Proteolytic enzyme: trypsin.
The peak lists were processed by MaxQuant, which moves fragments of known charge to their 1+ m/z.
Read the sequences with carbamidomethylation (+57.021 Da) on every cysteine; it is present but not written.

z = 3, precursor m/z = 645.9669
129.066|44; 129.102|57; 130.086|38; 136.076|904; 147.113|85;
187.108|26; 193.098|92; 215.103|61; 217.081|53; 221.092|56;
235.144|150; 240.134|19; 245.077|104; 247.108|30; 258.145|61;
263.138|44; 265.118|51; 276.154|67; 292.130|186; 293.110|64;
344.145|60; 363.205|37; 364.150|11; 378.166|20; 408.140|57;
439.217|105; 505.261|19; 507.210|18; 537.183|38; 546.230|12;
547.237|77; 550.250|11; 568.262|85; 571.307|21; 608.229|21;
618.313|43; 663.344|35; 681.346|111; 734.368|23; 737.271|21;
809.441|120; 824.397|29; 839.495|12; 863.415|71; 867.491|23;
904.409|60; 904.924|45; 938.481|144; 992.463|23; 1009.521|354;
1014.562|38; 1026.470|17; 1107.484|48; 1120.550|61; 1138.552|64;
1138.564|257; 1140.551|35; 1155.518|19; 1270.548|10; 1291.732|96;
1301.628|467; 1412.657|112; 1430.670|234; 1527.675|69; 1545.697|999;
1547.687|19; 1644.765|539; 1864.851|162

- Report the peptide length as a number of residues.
  A total of 16 residues.

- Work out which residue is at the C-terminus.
  Lysine [K].

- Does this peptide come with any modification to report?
  No modifications to list.

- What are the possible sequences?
  1. AGYVDEYEAEKLEYEK (confident)

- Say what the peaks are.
  147.113 y1; 276.154 y2; 439.217 y3; 568.262 y4; 681.346 y5; 809.441 y6; 938.481 y7; 1009.521 y8; 505.261 y8 2+; 1138.564 y9; 1301.628 y10; 1430.670 y11; 1545.697 y12; 1644.765 y13; 904.409 y14 2+; 1864.851 y15; 129.066 b2; 292.130 b3; 129.102 y1-H2O; 130.086 y1-NH3; 258.145 y2-H2O; 550.250 y4-H2O; 1120.550 y9-H2O; 1412.657 y11-H2O; 1527.675 y12-H2O; 187.108 internal VD-CO; 193.098 internal GY-CO; 215.103 internal VD; 217.081 internal DE-CO; 221.092 internal GY; 235.144 internal YV-CO; 245.077 internal DE; 263.138 internal YV; 344.145 internal VDE; 364.150 internal YEA; 378.166 internal YVD; 408.140 internal DEY; 507.210 internal YVDE; 537.183 internal DEYE; 136.076 immonium Y

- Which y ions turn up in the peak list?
  y1, y2, y3, y4, y5, y6, y7, y8, y9, y10, y11, y12, y13, y14 and y15.

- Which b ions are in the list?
  b2 and b3.